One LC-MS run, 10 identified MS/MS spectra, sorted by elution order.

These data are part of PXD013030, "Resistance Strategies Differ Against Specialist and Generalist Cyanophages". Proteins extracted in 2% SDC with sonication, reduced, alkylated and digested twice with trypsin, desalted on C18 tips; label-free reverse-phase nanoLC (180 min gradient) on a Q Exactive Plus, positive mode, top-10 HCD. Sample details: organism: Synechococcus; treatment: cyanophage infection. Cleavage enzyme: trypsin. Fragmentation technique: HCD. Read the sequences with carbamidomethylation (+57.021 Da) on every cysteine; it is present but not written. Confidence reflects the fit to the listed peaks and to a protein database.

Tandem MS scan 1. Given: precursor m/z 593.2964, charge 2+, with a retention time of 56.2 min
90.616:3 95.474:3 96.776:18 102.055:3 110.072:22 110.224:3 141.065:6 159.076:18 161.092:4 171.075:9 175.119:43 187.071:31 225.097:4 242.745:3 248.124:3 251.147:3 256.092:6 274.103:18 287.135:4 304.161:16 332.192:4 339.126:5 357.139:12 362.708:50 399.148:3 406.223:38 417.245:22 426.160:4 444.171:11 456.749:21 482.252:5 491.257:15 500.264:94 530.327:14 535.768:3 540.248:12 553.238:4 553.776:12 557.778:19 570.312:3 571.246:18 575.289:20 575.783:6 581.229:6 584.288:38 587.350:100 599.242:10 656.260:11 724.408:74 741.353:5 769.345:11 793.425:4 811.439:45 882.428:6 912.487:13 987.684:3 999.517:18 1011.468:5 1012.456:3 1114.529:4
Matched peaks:
y1 +R: 175.119
y2 +E: 304.161
y3 +I: 417.245
y4 +I: 530.327
y5 +G: 587.350
y6 +H: 724.408
y6²⁺: 362.708
y7 +S: 811.439
y7²⁺: 406.223
y8 +T: 912.487
y8²⁺: 456.749
y9 +S: 999.517
y9²⁺: 500.264
y10²⁺ +D: 557.778
b2 +AD: 187.071
b3 +S: 274.103
b6 +TSH: 599.242
b7 +G: 656.260
b8 +I: 769.345
b9 +I: 882.428
b10 +E: 1011.468
y2-NH3: 287.135
y7-H2O: 793.425
y9-H2O²⁺: 491.257
b3-H2O: 256.092
b4-H2O: 357.139
b5-H2O: 444.171
b6-H2O: 581.229
a2: 159.076
a6: 571.246
a8: 741.353
precursor-H2O²⁺: 584.288
SH internal: 225.097
imm(E): 102.055
imm(H): 110.072
Assignment: ADSTSHGIIER
Assignment confidence: very high, 99%
Alternatives: nothing close
Modifications: none; Calculated monoisotopic mass: 1184.5786 Da

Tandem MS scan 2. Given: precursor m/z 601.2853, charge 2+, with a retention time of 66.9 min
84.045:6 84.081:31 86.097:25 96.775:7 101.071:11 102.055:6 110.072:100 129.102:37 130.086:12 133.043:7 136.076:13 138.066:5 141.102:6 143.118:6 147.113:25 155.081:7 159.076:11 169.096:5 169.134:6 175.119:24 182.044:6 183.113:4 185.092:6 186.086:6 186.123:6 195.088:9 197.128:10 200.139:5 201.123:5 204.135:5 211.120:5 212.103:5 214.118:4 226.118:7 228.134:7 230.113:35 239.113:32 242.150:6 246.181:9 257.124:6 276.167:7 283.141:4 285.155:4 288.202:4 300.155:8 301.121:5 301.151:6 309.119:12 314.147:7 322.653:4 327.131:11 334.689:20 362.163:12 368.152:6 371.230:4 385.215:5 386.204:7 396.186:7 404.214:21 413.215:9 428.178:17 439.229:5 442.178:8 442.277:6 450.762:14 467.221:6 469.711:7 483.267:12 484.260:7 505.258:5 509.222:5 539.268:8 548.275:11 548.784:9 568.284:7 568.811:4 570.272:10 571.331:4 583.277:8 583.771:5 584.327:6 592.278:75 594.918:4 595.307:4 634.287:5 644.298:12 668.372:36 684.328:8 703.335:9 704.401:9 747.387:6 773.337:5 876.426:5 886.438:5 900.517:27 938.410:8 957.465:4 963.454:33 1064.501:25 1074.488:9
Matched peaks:
y1 +R: 175.119
y4 +QMA: 505.258
y5 +E: 634.287
y6 +I: 747.387
y7 +E: 876.426
y8 +S: 963.454
y9 +T: 1064.501
b2 +HT: 239.113
b5 +SEI: 568.284
b8-H2O: 938.410
b8-H2O²⁺: 469.711
a2: 211.120
precursor-H2O²⁺: 592.278
imm(E-H2O): 84.045
imm(L/I): 86.097
imm(Q): 101.071
imm(E): 102.055
imm(H): 110.072
Assignment: HTSEIEQMAR
Assignment confidence: very high, 99%
Alternatives: nothing close
Modifications: none; Calculated monoisotopic mass: 1200.5557 Da

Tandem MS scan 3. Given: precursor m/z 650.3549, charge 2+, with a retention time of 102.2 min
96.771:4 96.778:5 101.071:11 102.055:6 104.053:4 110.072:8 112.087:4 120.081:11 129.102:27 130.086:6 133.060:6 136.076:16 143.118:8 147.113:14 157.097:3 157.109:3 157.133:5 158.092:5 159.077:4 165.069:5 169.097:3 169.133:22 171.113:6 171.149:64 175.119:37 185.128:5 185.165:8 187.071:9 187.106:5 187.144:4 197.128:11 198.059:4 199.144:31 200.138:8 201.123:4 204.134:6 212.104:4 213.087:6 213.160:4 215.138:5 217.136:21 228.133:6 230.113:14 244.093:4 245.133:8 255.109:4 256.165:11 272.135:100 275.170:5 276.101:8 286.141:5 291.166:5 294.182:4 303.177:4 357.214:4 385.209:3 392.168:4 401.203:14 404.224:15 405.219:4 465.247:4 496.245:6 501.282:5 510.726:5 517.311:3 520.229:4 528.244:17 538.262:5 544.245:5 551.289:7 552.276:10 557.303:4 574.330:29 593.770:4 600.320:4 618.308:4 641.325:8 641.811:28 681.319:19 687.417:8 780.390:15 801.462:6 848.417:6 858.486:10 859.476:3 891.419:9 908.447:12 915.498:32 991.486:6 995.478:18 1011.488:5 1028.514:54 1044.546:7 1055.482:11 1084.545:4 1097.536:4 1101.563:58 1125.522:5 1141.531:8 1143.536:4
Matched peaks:
y1 +R: 175.119
y2 +Q: 303.177
y3 +T: 404.224
y4 +L: 517.311
y5 +G: 574.330
y6 +L: 687.417
y7 +N: 801.462
y8 +G: 858.486
y9 +G: 915.498
y10 +E: 1044.546
y11 +G: 1101.563
y11²⁺: 551.289
b2 +VV: 199.144
b3 +G: 256.165
b4 +E: 385.209
y1-H2O: 157.109
y1-NH3: 158.092
y5-NH3: 557.303
y11-NH3: 1084.545
a2: 171.149
a4: 357.214
GEG internal: 244.093
VGE internal: 286.141
imm(Q): 101.071
imm(E): 102.055
imm(R-NH3): 112.087
Assignment: VVGEGGNLGLTQR
Assignment confidence: very high, 99%
Alternatives: nothing close
Modifications: none; Calculated monoisotopic mass: 1298.6943 Da

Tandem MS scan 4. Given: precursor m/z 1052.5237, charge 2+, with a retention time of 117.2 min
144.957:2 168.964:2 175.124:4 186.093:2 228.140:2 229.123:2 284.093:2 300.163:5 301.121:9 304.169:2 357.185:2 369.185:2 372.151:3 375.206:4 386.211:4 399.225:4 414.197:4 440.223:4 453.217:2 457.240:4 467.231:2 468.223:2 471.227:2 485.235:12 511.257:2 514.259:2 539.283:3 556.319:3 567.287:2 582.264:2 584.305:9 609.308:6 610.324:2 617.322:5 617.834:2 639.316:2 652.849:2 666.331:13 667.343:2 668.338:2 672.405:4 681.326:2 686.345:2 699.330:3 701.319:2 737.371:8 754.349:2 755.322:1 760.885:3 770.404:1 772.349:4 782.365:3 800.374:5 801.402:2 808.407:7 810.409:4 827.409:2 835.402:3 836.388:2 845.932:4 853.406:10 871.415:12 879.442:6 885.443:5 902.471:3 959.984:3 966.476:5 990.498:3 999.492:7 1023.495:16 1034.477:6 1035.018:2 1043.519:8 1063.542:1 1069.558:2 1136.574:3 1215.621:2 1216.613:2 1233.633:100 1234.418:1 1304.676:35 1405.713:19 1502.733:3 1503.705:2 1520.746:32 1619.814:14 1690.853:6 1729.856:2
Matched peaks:
y5: 609.308
y6 +G: 666.331
y7 +A: 737.371
y8 +A: 808.407
y9 +A: 879.442
y10 +S: 966.476
y11 +G: 1023.495
y12 +I: 1136.574
y13 +P: 1233.633
y13²⁺: 617.322
y14 +A: 1304.676
y15 +T: 1405.713
y16 +D: 1520.746
y17 +V: 1619.814
y17²⁺: 810.409
y18 +A: 1690.853
y18²⁺: 845.932
y19²⁺ +L: 902.471
y20²⁺ +D: 959.984
b4: 414.197
b5 +A: 485.235
b6 +V: 584.305
b7 +D: 699.330
b8 +T: 800.374
b9 +A: 871.415
b19: 1729.856
y3-H2O: 357.185
y13-H2O: 1215.621
y13-NH3: 1216.613
y16-H2O: 1502.733
y16-NH3: 1503.705
y17-H2O²⁺: 801.402
b5-H2O: 467.231
b7-H2O: 681.326
b8-H2O: 782.365
b9-H2O: 853.406
b11-H2O: 1063.542
a5: 457.240
precursor-H2O²⁺: 1043.519
DLAV internal: 399.225
Assignment: GQDLAVDTAPIGSAAAGPHAER
Assignment confidence: very high, 99%
Alternatives: nothing close
Modifications: none; Calculated monoisotopic mass: 2103.0345 Da

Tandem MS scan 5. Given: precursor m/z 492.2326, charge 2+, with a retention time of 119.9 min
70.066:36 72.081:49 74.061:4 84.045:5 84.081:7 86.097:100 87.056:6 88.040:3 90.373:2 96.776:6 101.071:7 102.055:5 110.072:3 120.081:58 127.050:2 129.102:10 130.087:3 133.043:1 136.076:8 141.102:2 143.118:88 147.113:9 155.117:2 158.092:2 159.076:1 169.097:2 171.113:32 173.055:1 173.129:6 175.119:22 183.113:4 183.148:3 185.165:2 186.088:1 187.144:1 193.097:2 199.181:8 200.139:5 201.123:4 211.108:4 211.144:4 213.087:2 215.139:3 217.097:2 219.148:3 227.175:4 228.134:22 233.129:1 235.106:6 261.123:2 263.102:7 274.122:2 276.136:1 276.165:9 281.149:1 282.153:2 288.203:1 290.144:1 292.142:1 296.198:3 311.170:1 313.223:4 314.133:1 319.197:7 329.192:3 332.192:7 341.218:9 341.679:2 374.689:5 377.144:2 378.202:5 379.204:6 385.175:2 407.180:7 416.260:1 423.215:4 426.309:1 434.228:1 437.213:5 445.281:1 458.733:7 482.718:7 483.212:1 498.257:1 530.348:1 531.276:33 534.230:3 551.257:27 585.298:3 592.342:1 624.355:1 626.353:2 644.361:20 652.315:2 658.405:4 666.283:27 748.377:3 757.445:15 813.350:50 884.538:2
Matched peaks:
y1 +R: 175.119
y2 +D: 290.144
y3 +F: 437.213
y4 +N: 551.257
y5 +D: 666.283
y6 +F: 813.350
y6²⁺: 407.180
b2 +AV: 171.113
y1-NH3: 158.092
y4-NH3: 534.230
a2: 143.118
FD-CO internal: 235.106
FD internal: 263.102
FDN internal: 377.144
imm(V): 72.081
imm(N): 87.056
imm(D): 88.040
imm(F): 120.081
Assignment: AVFDNFDR
Assignment confidence: very high, 99%
Alternatives: nothing close
Modifications: none; Calculated monoisotopic mass: 982.4508 Da

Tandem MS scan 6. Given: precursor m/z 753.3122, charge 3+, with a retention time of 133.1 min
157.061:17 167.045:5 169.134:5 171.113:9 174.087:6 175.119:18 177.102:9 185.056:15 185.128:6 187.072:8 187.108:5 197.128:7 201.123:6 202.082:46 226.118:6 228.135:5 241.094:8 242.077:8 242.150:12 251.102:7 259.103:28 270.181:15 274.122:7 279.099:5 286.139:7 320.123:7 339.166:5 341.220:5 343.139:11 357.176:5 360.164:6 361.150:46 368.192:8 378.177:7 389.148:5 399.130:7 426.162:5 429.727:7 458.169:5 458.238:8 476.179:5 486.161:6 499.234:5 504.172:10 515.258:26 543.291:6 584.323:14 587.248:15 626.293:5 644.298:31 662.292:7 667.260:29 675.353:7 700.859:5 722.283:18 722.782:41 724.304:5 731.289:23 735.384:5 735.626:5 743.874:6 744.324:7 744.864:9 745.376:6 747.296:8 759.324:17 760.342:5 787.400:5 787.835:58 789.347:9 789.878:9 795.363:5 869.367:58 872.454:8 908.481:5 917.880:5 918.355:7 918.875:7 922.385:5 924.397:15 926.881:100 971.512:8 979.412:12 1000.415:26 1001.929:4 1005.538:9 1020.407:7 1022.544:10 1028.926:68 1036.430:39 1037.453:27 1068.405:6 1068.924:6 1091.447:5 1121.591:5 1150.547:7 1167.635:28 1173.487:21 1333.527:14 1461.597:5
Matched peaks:
y1 +R: 175.119
y4 +PGE: 458.238
y5 +G: 515.258
y6 +E: 644.298
y7 +D: 759.324
y8 +Y: 922.385
y9 +G: 979.412
y10 +G: 1036.430
y11 +H: 1173.487
y11²⁺: 587.248
y12 +C: 1333.527
y12²⁺: 667.260
y13²⁺ +Q: 731.289
y14²⁺ +L: 787.835
y15²⁺ +Y: 869.367
y16²⁺ +D: 926.881
y17²⁺ +F: 1000.415
y18²⁺ +G: 1028.926
y19³⁺ +N: 724.304
b2 +SN: 202.082
b3 +G: 259.103
y6-H2O: 626.293
y13-H2O²⁺: 722.283
y13-NH3²⁺: 722.782
y16-H2O²⁺: 917.880
y18-NH3²⁺: 1020.407
b2-NH3: 185.056
b3-H2O: 241.094
b3-NH3: 242.077
b4-NH3: 389.148
b5-NH3: 504.172
b9-NH3: 1068.405
a2: 174.087
EG internal: 187.072
LQ internal: 242.150
DY-CO internal: 251.102
DY internal: 279.099
GFD internal: 320.123
FDY internal: 426.162
Assignment: SNGFDYLQCHGGYDEGPGER
Assignment confidence: very high, 99%
Alternatives: nothing close
Modifications: only the fixed ones; Calculated monoisotopic mass: 2256.9131 Da

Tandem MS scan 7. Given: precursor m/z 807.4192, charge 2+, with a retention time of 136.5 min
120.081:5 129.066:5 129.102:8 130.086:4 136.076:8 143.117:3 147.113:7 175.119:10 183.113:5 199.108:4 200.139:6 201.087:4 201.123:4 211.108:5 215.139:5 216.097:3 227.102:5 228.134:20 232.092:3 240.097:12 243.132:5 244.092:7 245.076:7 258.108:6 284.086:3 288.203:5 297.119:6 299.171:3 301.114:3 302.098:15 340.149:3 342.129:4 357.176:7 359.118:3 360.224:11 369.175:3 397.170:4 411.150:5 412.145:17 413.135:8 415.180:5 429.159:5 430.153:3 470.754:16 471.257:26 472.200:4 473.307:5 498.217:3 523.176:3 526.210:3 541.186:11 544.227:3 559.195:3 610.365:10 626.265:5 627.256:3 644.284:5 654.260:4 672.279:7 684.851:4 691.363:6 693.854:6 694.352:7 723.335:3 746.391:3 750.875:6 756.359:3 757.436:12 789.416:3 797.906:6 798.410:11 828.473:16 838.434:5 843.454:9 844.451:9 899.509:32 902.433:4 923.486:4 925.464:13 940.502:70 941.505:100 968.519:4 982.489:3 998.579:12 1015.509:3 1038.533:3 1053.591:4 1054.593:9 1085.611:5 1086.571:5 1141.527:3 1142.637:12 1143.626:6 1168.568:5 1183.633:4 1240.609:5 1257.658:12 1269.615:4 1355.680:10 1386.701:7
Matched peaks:
y1 +K: 147.113
y4 +GGV: 360.224
y5 +I: 473.307
y6 +H: 610.365
y7 +F: 757.436
y8 +A: 828.473
y9 +A: 899.509
y10 +V: 998.579
y11 +S: 1085.611
y12 +G: 1142.637
y13 +D: 1257.658
y14 +E: 1386.701
y14²⁺: 693.854
y15²⁺ +N: 750.875
b2 +LN: 228.134
b3 +E: 357.176
b4 +D: 472.200
b11: 1141.527
y1-H2O: 129.102
y1-NH3: 130.086
y14-H2O²⁺: 684.851
b2-NH3: 211.108
b3-NH3: 340.149
a2: 200.139
precursor-H2O²⁺: 798.410
EDG-H2O internal: 284.086
EDG internal: 302.098
NED internal: 359.118
imm(F): 120.081
y14²⁺ iso1: 694.352
Assignment: LNEDGSVAAFHIGGVK
Assignment confidence: very high, 99%
Alternatives: nothing close
Modifications: none; Calculated monoisotopic mass: 1612.8209 Da
Probable second peptide in the scan: EQGDELPPGANMVVR (2+), giving y1 175.119, b2 258.108, b6 672.279, y8 843.454, y9 940.502, y10 1053.591

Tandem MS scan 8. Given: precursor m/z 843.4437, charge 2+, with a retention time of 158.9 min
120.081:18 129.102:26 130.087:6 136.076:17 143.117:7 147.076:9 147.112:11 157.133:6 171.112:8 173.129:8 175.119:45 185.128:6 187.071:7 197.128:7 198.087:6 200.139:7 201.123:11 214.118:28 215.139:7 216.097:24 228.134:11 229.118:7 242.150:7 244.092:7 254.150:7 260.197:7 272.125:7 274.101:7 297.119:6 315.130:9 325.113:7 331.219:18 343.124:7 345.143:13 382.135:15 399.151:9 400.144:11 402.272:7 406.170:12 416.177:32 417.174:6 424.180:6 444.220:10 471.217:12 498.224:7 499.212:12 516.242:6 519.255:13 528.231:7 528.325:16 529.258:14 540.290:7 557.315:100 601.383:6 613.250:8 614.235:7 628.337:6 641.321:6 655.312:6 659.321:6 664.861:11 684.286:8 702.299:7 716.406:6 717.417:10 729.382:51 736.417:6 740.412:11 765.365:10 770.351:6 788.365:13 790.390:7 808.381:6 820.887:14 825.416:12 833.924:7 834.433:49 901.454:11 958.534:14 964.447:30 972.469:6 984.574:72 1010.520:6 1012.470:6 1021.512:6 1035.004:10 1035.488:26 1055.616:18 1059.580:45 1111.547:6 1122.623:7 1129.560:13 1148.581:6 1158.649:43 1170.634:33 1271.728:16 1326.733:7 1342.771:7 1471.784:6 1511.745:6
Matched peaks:
y1 +K: 147.112
y2 +L: 260.197
y4 +AA: 402.272
y7 +SDI: 717.417
y10 +PGI: 984.574
y11 +A: 1055.616
y12 +D: 1170.634
y14 +GV: 1326.733
b2 +QS: 216.097
b5 +GSG: 417.174
b6 +V: 516.242
b8 +DA: 702.299
y1-H2O: 129.102
y1-NH3: 130.087
b2-H2O: 198.087
b4-NH3: 343.124
b5-NH3: 400.144
b6-H2O: 498.224
b6-NH3: 499.212
b7-H2O: 613.250
b7-NH3: 614.235
b8-H2O: 684.286
precursor-H2O²⁺: 834.433
GVD internal: 272.125
Assignment: QSGSGVDAPGISDIAALK
Assignment confidence: high, 90%
Alternatives: nothing close
Modifications: none; Calculated monoisotopic mass: 1684.8632 Da

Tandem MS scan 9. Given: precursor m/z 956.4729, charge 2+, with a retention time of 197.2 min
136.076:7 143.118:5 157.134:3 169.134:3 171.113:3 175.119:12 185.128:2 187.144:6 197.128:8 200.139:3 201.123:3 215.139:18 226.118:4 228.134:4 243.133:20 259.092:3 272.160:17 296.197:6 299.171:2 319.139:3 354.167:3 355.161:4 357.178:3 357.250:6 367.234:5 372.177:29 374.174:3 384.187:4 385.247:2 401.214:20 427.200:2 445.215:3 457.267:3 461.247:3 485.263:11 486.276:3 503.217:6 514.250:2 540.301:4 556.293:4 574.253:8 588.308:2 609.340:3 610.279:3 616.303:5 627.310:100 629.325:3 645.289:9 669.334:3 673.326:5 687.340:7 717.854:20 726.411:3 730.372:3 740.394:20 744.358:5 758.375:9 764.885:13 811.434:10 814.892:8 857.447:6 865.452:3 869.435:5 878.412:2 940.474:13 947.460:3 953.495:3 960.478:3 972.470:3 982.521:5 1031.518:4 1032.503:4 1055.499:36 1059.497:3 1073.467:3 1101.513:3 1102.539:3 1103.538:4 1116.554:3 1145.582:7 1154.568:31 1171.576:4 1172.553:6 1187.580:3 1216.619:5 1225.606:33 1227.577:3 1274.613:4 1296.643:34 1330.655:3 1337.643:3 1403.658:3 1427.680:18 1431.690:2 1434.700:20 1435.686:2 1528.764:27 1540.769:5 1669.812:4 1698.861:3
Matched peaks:
y1 +R: 175.119
y3 +PE: 401.214
y5 +PE: 627.310
y6 +I: 740.394
y7 +A: 811.434
y8 +E: 940.474
y9 +D: 1055.499
y10 +V: 1154.568
y11 +A: 1225.606
y12 +A: 1296.643
y13 +M: 1427.680
y14 +L: 1540.769
y15 +E: 1669.812
b2 +IE: 243.133
b3 +E: 372.177
b4 +L: 485.263
b5 +M: 616.303
b6 +A: 687.340
b7 +A: 758.375
b8 +V: 857.447
b9 +D: 972.470
b10 +E: 1101.513
b11 +A: 1172.553
y3-NH3: 384.187
y5-NH3: 610.279
b3-H2O: 354.167
b6-H2O: 669.334
a2: 215.139
a4: 457.267
a5: 588.308
precursor-H2O²⁺: 947.460
AV-CO internal: 143.118
AI-CO internal: 157.134
AV internal: 171.113
AI internal: 185.128
EE internal: 259.092
AAVD internal: 357.178
ELM internal: 374.174
ELMA internal: 445.215
EELM internal: 503.217
Assignment: IEELMAAVDEAIPEPER
Assignment confidence: very high, 99%
Alternatives: nothing close
Modifications: none; Calculated monoisotopic mass: 1910.9295 Da

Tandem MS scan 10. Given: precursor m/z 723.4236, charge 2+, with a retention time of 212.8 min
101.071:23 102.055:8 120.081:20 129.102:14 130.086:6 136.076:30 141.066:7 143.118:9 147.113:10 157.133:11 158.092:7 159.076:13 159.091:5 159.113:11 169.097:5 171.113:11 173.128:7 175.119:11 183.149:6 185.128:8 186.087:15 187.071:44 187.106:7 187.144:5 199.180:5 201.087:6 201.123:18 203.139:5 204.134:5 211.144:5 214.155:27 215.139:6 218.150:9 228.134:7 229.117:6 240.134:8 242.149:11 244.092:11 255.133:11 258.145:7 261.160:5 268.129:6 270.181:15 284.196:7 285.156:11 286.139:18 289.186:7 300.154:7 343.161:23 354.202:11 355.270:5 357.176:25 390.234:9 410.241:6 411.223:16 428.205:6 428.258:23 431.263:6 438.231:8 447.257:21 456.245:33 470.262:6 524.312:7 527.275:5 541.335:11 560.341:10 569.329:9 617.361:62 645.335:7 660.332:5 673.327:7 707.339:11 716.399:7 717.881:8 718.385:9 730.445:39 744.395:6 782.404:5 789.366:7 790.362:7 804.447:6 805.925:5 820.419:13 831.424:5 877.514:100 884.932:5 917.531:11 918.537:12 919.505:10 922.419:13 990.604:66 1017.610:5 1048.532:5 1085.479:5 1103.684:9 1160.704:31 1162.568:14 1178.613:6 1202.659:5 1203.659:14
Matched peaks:
y1 +K: 147.113
y2 +A: 218.150
y3 +A: 289.186
y4 +T: 390.234
y5 +G: 447.257
y6 +L: 560.341
y7 +G: 617.361
y8 +L: 730.445
y9 +F: 877.514
y10 +I: 990.604
y11 +L: 1103.684
y12 +G: 1160.704
b2 +GE: 187.071
b3 +V: 286.139
b4 +G: 343.161
b5 +L: 456.245
b6 +I: 569.329
b7 +F: 716.399
y1-H2O: 129.102
y1-NH3: 130.086
y2-NH3: 201.123
b3-H2O: 268.129
b5-H2O: 438.231
a2: 159.076
a3: 258.145
a6: 541.335
GL-CO internal: 143.118
GL internal: 171.113
GLG internal: 228.134
EV internal: 229.117
IF internal: 261.160
VGL internal: 270.181
GLI internal: 284.196
GLIF internal: 431.263
imm(E): 102.055
imm(F): 120.081
Assignment: GEVGLIFLGLGTAAK
Assignment confidence: very high, 99%
Alternatives: nothing close
Modifications: none; Calculated monoisotopic mass: 1444.8290 Da